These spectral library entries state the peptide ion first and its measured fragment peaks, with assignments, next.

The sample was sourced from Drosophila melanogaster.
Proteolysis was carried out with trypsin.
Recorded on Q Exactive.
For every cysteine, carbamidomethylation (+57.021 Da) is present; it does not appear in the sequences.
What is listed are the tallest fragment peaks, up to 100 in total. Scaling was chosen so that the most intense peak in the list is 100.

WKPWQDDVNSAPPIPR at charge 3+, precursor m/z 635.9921
120.081 ... 2
129.102 ... 10
130.065 ... 1
132.081 ... 1
159.092 ... 7 imm W
170.060 ... 4
175.119 ... 2 y1
202.083 ... 1 internal NS
241.658 ... 2 y4++
255.145 ... 2 y2-NH3
270.159 ... 1
272.171 ... 4 y2
284.140 ... 3 internal PW
298.155 ... 8 b2-NH3
308.196 ... 2 internal PPI
315.180 ... 3 b2
412.197 ... 3 b6-H2O++
423.258 ... 1
482.309 ... 19 y4
511.280 ... 3
527.223 ... 3 internal PWQD
562.335 ... 2 y5-NH3
579.361 ... 100 y5
607.271 ... 1
619.780 ... 1 b10-H2O++
642.250 ... 6 internal PWQDD
650.397 ... 6 y6
670.324 ... 1
737.429 ... 6 y7
741.323 ... 1 internal PWQDDV
776.380 ... 1
851.469 ... 10 y8
942.394 ... 1
956.424 ... 2 b7
1055.487 ... 1 b8
Confidence: 0.99

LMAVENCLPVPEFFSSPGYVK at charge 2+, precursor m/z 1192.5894
120.081 ... 1 imm F
130.477 ... 1
169.134 ... 3
171.113 ... 2 internal AV
195.900 ... 1
204.085 ... 2
217.137 ... 5 a2
227.103 ... 1 internal PE
229.117 ... 2 internal VE
239.493 ... 1
245.131 ... 11 b2
246.182 ... 2 y2
274.121 ... 1 internal CL
300.155 ... 2 internal AVE
302.157 ... 1
313.113 ... 1
316.171 ... 13 b3
330.829 ... 2
387.243 ... 4 a4
388.165 ... 6 internal NCL
396.927 ... 2
404.127 ... 2
411.182 ... 1
415.236 ... 2 b4
426.197 ... 2
430.977 ... 2
431.192 ... 2 internal MAVE
493.233 ... 2
498.272 ... 3
499.267 ... 1
544.279 ... 3 b5
563.318 ... 25 y5
628.358 ... 2
629.298 ... 2
641.295 ... 3 b6-NH3
650.347 ... 6 y6
658.323 ... 3 b6
702.263 ... 2
710.316 ... 4
737.374 ... 4 y7
738.361 ... 2
818.348 ... 9 b7
884.452 ... 4 y8
885.444 ... 2
886.410 ... 3
914.418 ... 2 b8-NH3
931.433 ... 4 b8
1031.511 ... 3 y9
1225.126 ... 3
1257.607 ... 38 y11
1453.729 ... 100 y13
1566.778 ... 8
1749.693 ... 3
Confidence: 0.99